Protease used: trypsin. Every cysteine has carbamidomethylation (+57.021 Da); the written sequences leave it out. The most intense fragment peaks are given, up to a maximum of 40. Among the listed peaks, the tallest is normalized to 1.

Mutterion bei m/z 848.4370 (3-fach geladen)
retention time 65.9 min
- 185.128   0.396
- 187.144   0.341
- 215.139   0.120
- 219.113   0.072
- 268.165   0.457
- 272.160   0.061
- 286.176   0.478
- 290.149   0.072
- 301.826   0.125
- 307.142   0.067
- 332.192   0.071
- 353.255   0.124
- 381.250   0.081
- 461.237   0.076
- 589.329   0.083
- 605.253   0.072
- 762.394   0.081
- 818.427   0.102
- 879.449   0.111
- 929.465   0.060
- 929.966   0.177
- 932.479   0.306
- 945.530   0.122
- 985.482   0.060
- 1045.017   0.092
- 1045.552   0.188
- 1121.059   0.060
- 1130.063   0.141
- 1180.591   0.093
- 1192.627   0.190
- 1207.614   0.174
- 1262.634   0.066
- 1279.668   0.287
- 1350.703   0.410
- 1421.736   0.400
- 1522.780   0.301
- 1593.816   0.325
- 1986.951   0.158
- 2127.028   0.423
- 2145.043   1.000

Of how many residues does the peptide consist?
Peptide length = 24 residues.

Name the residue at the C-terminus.
That is lysine (K).

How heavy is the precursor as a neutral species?
2542.289 Da, the result of (m/z minus 1.00728) times 3.

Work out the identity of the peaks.
332.19 y3 +NAK | 461.24 y4 +E | 589.33 y5 +K | 818.43 y7 +TQ | 932.48 y8 +N | 1045.55 y9 +L | 1192.63 y10 +F | 1279.67 y11 +S | 1350.70 y12 +A | 1421.74 y13 +A | 1522.78 y14 +T | 1593.82 y15 +A | 929.47 y17++ +TY | 1986.95 y18 +E | 2145.04 y20 +GT | 185.13 b2 +AL | 286.18 b3 +T | 1262.63 y11-NH3 | 985.48 y18-NH3++ | 2127.03 y20-H2O | 1121.06 y21-NH3++ | 268.17 b3-H2O | 381.25 b4-H2O | 187.14 internal LT-CO | 215.14 internal LT | 272.16 internal TLG

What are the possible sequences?
ALTLGTETYATAASFLNTQKENAK
ID confidence: 0.99
Other candidates: n/a